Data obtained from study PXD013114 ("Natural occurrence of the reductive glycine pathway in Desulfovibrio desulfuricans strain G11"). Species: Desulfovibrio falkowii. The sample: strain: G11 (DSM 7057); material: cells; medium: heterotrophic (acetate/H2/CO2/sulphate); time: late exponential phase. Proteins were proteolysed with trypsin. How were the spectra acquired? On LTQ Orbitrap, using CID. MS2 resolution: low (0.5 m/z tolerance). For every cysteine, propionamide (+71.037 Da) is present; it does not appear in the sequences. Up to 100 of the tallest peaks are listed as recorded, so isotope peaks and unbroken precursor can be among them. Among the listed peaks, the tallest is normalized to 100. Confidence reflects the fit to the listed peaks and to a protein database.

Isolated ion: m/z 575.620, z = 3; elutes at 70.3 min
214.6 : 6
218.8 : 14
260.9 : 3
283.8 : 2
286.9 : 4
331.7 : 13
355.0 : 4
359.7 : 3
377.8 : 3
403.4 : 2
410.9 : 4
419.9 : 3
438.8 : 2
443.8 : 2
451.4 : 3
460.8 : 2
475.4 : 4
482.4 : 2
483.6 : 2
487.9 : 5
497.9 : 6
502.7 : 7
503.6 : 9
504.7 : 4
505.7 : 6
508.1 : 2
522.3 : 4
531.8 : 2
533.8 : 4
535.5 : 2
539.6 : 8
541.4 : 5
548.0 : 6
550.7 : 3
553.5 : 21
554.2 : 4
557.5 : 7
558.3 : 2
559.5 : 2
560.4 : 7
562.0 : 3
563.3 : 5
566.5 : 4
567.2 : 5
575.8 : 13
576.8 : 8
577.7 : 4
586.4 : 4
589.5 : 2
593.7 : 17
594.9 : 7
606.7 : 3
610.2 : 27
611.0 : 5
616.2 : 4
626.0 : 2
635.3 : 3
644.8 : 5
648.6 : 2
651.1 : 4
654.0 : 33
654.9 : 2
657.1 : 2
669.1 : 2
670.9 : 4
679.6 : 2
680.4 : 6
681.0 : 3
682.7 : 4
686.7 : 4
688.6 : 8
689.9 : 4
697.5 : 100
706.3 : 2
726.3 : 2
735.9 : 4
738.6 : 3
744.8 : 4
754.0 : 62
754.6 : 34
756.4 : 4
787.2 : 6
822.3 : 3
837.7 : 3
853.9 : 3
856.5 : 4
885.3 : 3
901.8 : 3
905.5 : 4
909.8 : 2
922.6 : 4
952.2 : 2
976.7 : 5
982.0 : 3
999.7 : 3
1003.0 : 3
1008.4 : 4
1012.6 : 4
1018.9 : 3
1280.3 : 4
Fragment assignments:
y11++ 610.2
y12++ 654.0
y13++ 697.5
y14++ 754.0
b2+ 218.8
b6+ 563.3
b7+ 726.3
b10+ 1008.4
y13-H2O++ 688.6
Top candidate: AFISSGYNPAKPMEGR
Estimated confidence: 99%
Could also be: none
Mods: none; Elemental formula: C76H117N21O23S; Share of listed intensity explained: 38%; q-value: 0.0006; Protein: Dissimilatory-type sulfite reductase subunit beta (dsrB_1, A0ABQ0E8Y1); Taxon: Desulfovibrio falkowii